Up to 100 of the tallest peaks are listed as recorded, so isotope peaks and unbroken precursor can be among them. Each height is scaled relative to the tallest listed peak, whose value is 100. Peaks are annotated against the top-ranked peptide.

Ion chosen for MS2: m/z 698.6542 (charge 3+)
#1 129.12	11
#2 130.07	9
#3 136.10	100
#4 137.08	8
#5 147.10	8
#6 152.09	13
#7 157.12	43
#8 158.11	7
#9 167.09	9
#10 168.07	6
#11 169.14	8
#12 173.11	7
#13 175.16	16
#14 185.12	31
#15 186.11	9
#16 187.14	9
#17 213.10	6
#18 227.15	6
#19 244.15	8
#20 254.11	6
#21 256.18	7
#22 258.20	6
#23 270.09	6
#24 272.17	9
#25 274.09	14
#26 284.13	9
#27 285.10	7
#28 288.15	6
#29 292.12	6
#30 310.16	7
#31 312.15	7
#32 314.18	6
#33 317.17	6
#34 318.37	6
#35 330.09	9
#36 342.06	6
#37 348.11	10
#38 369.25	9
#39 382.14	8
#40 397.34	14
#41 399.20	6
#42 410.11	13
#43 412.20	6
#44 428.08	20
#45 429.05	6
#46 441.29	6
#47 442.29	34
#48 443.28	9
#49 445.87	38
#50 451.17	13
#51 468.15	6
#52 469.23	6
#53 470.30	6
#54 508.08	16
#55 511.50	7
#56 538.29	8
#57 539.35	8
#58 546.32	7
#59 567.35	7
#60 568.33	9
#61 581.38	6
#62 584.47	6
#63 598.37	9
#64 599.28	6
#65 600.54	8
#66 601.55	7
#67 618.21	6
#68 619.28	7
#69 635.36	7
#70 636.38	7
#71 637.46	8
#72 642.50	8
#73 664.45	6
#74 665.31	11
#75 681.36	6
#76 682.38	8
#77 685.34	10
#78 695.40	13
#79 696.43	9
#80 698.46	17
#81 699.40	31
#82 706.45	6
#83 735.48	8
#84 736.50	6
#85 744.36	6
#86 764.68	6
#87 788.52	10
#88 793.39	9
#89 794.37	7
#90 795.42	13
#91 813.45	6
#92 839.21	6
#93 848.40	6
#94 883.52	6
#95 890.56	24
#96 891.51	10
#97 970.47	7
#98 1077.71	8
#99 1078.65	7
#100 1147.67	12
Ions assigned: y1 = 175.16 | y2 = 288.15 | y4 = 442.29 | y7 = 793.39 | y7++ = 397.34 | y17+++ = 637.46 | b2 = 185.12 | b3 = 284.13 | b5 = 468.15 | y6-H3PO4 = 598.37 | y7-H3PO4 = 695.40 | y9-H3PO4 = 883.52 | y15-H3PO4++ = 813.45 | b2-H2O = 167.09 | a2 or y1-H2O = 157.12 | y4 iso1 = 443.28
Rank 1: AIVSPFHS(+79.97)PPSTPSS(+79.97)PGIR (prob. 85%)
Mods: phosphorylation on S8 and phosphorylation on S15
Formula: C87H138N24O32P2
Matched intensity: 21%
Bond coverage: 7 of 18
Protein: CapZ-interacting protein (Rcsd1, Q3UZA1)
Location: 113-131
Observed mass: 2092.941 Da
Stretches of unproven order: A1-I2, S4-P5, F6-T12, P13-S15, P16-G17

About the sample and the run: Sample: Mus musculus. Analysis was carried out on Orbitrap Fusion Lumos. MS2 resolution: low (0.5 m/z tolerance).